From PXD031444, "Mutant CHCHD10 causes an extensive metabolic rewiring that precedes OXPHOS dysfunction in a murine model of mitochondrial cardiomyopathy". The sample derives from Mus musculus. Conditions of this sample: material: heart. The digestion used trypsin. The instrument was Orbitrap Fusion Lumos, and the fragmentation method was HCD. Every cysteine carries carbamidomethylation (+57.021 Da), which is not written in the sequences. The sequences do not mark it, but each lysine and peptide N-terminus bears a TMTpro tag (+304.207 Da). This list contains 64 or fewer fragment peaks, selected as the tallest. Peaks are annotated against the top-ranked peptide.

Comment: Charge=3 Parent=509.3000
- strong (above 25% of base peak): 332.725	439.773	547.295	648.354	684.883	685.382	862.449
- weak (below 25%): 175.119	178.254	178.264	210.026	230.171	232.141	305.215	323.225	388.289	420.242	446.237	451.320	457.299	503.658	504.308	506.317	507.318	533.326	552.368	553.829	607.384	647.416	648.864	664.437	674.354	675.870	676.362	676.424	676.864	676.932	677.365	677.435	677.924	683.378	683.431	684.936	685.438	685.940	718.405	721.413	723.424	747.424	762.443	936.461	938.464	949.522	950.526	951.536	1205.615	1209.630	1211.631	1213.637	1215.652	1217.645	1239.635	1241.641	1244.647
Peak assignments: 451.320: y1 | 664.437: y3 | 332.725: y3^2+ | 439.773: y5^2+ | 553.829: y7^2+ | 420.242: b1 | 533.326: b2 | 648.354: b3 | 747.424: b4 | 862.449: b5 | 647.416: y3-NH3 | 762.443: y4-NH3 | 305.215: intact tag
Proposed sequence: DLDVDGRK (99%)
Modified residues: only the fixed ones | Elemental formula: C53[13C]14H114N14[15N]4O21 | Theoretical neutral mass: 1524.8757 Da | Cleavages seen: 6 of 7 | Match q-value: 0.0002 | Source protein: Phosphatidylcholine transfer protein (Pctp, Q5SV41) | Organism: Mus musculus | Observed mass: 1524.878 Da